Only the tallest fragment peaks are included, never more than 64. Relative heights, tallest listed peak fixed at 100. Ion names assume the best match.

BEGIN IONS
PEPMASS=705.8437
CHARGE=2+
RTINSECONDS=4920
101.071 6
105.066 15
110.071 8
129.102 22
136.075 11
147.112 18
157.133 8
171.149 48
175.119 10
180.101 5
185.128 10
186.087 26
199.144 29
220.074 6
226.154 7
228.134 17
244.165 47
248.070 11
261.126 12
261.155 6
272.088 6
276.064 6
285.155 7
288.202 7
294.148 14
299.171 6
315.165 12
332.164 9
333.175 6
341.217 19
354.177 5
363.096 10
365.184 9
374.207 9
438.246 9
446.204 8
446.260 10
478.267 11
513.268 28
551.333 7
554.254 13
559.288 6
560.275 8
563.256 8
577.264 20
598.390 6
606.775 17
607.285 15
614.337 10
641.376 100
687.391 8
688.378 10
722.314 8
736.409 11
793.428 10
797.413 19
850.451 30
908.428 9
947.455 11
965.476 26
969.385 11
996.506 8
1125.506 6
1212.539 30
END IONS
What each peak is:
y(1): 147.112
y(2): 244.165
y(4): 438.246
y(5): 551.333
y(8): 736.409
y(9): 793.428
y(10): 850.451
y(11): 965.476
y(12): 1125.506
y(12)++: 563.256
y(13): 1212.539
y(13)++: 606.775
b(2): 199.144
b(4): 446.204
y(1)-H2O: 129.102
y(2)-H2O: 226.154
y(12)-H2O++: 554.254
a(2): 171.149
internal GGA: 186.087
internal GGAL: 299.171
internal SC[+57.0215]D: 363.096
immonium H: 110.071
Match: VVSC[+57.0215]DGGGGALGHPK
Assignment confidence: confident
Modifications: carbamidomethylation on C4 | Error: +0.5 ppm | Protein match: NADH dehydrogenase [ubiquinone] iron-sulfur protein 6, mitochondrial (ndufs6, Q66I52) | Precursor neutral mass: 1409.673 Da

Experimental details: The sample analysed here came from Danio rerio. Experimental condition: material: whole brain homogenate. The protease used was trypsin. The spectra were recorded on Q Exactive.